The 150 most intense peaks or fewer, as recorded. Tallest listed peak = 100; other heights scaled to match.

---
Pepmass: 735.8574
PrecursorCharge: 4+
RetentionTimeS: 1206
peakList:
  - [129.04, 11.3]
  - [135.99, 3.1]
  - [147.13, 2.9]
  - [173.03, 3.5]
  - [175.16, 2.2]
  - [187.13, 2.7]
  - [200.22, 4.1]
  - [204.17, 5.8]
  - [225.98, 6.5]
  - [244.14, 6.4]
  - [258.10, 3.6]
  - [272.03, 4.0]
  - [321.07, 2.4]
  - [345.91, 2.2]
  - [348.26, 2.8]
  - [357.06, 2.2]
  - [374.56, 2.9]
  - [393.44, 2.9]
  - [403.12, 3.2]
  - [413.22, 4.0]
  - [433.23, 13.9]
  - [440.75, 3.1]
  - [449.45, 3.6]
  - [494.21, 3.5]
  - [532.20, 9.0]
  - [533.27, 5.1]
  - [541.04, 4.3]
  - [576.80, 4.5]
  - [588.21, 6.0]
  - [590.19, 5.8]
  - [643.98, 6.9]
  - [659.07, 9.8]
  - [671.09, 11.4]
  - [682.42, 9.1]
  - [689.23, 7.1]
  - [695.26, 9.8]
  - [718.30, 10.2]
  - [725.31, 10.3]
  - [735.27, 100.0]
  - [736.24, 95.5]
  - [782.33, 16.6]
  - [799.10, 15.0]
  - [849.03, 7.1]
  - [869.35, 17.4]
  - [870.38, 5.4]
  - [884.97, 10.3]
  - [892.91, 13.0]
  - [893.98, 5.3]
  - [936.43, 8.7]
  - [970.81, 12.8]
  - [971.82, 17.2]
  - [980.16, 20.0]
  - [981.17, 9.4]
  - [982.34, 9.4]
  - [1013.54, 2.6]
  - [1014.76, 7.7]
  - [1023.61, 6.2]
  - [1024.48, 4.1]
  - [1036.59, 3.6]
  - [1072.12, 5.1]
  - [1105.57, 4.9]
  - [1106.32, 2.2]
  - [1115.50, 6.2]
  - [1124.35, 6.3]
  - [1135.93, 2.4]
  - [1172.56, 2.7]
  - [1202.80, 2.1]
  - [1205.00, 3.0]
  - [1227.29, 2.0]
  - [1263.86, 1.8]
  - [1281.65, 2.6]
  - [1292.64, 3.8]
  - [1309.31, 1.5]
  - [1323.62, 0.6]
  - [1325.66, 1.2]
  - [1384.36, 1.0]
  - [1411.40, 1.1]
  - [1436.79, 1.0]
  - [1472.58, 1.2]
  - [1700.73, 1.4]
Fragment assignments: 129.04: y1-H2O, 135.99: immonium Y, 147.13: y1, 204.17: y2, 258.10: y3-NH3, 345.91: b5, 348.26: y7(2+), 433.23: y5, 532.20: y6, 695.26: y7, 718.30: y23(3+), 782.33: y8, 799.10: b19(2+), 869.35: y9, 870.38: y9 iso1, 892.91: b21(2+), 936.43: b22(2+), 980.16: b23(2+), 1013.54: b13, 1036.59: b24(2+), 1205.00: b27(2+), 1227.29: y26(2+), 1472.58: y16
Rank 1: GGSGSAAGSRGPARPSDGATSSSLSSYVSAAGK [0.99]
Chemical formula: C118H194N40O48; Monoisotopic mass: 2939.3969 Da; Precursor mass error: +1.2 ppm; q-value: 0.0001; Precursor neutral mass: 2939.400 Da

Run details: The specimen is from Xenopus laevis. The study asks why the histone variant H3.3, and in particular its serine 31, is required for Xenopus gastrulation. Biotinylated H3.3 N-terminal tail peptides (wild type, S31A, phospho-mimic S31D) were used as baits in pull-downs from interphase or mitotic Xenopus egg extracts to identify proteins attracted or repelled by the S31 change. Sample conditions: material: egg extract; extract: biotinylated H3.3 N-terminal tail peptide pull-down, streptavidin beads. The protease used was trypsin. Fragmentation was carried out by HCD, with Orbitrap Fusion as the instrument. Fragment tolerance: 0.5 m/z.